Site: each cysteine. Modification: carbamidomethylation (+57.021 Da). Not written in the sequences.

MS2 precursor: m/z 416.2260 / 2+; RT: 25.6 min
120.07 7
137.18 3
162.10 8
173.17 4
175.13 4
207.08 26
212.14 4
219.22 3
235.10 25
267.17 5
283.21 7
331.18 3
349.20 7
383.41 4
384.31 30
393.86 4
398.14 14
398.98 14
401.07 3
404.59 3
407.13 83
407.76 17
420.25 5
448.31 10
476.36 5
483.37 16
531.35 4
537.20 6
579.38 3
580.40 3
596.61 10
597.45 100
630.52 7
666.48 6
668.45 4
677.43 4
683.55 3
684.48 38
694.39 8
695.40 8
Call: FSNVTAGK(+8) (confidence 99%)
Formula: C30[13C]6H58N8[15N]2O12 | Monoisotopic mass: 830.4378 Da | Intensity explained: 72% | Bond coverage: 7 of 7 | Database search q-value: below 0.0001 | Precursor neutral mass: 830.437 Da
Peaks accounted for: {"y1-H2O": 137.18, "a2": 207.08, "y2": 212.14, "b2": 235.10, "y3": 283.21, "b3-H2O": 331.18, "b3": 349.20, "y4": 384.31, "precursor-H2O²⁺": 407.13, "a4": 420.25, "b4": 448.31, "y5": 483.37, "b5-H2O": 531.35, "y6-H2O": 579.38, "y6": 597.45, "y7-H2O": 666.48, "b7": 677.43, "y7": 684.48}

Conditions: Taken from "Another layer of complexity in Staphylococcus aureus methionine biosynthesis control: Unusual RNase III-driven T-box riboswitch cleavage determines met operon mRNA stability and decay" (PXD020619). The sample was taken from Staphylococcus aureus subsp. aureus str. Newman. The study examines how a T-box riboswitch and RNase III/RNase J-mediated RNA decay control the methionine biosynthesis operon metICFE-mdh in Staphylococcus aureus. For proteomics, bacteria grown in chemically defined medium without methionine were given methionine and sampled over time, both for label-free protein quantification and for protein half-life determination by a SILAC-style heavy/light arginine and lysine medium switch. Proteolytic enzyme: trypsin. Fragmentation by CID. MS2 resolution: low (0.5 m/z tolerance).